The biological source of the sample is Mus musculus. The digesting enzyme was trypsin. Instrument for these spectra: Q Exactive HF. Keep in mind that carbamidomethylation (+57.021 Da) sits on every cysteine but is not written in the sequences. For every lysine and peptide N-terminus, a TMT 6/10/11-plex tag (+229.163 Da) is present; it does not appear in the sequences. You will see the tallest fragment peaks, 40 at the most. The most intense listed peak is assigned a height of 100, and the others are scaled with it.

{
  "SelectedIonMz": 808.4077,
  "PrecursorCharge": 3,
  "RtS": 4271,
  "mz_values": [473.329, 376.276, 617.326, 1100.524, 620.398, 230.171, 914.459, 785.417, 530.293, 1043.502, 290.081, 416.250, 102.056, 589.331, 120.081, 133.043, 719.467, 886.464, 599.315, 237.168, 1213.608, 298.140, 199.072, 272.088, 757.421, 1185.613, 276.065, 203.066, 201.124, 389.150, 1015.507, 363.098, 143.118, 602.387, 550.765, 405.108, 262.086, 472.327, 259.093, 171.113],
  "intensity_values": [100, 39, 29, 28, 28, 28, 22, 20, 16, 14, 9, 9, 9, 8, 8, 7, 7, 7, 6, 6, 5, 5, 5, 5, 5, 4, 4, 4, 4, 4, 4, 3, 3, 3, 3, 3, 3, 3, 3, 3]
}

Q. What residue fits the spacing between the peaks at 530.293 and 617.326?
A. A difference of 87.033 is observed; it matches serine (S), residue mass 87.032.

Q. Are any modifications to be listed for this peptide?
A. No modification to report.

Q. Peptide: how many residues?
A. Length: 17 residues.

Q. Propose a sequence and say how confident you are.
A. WNSPAEEGLSDCEVFPK - near certain

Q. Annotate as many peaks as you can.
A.
y2: 473.329
y1: 376.276
b3: 617.326
b8: 1100.524
y3: 620.398
intact tag: 230.171
b6: 914.459
b5: 785.417
b2: 530.293
b7: 1043.502
int. CE: 290.081
b1: 416.250
imm E: 102.056
a3: 589.331
imm F: 120.081
imm C(cam): 133.043
y4: 719.467
a6: 886.464
b3-H2O: 599.315
y2++: 237.168
b9: 1213.608
int. PAE: 298.140
a5: 757.421
a9: 1185.613
int. DC: 276.065
int. SD: 203.066
int. LS: 201.124
int. CEV: 389.150
a7: 1015.507
int. SDC: 363.098
int. GL-CO: 143.118
y3-H2O: 602.387
int. DCE: 405.108
int. CE-CO: 262.086
int. EE: 259.093
int. GL: 171.113

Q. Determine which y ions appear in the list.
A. y1, y2, y3 and y4.

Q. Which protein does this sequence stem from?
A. Heat shock 70 kDa protein 4 (Hspa4, Q61316), residues 406 to 422.

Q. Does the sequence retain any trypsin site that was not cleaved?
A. None.